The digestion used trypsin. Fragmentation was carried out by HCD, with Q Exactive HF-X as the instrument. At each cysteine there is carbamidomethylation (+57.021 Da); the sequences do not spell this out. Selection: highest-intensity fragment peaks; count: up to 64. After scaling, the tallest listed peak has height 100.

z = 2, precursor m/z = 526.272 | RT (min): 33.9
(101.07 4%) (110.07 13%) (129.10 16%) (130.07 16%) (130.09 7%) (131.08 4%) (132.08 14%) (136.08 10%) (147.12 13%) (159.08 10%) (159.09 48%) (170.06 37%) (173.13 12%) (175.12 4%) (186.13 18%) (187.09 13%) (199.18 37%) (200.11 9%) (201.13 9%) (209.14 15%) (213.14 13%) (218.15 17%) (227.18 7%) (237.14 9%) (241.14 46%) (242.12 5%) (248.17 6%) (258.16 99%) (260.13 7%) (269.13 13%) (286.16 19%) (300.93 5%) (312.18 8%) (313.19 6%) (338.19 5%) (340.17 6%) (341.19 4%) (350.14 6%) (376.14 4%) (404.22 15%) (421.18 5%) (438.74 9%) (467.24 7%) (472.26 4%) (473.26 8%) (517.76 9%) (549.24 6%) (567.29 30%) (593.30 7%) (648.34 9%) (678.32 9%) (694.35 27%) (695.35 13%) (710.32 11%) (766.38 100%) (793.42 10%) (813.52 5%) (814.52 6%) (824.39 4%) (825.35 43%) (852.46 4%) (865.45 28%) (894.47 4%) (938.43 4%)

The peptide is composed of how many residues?
Length: 9 residues.

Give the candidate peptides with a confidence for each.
{"WVAQYGEAK": "99%"}

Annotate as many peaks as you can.
y1 at 147.12, y2 at 218.15, y4 at 404.22, y5 at 567.29, y6 at 695.35, y7 at 766.38, y8 at 865.45, b2 at 286.16, y1-18 at 129.10, y1-17 at 130.09, y2-17 at 201.13, y6-17 at 678.32, a2 at 258.16, precursor-17^2 at 517.76, internal AQ at 200.11, internal YGE at 350.14, imm. Q at 101.07, imm. Y at 136.08, imm. W at 159.09
Probable co-eluting peptide: TGTVTMDVTK (2+), giving b2 at 159.08, y2 at 248.17, b3 at 260.13, y5 at 593.30, y6 at 694.35, y7 at 793.42, y8 at 894.47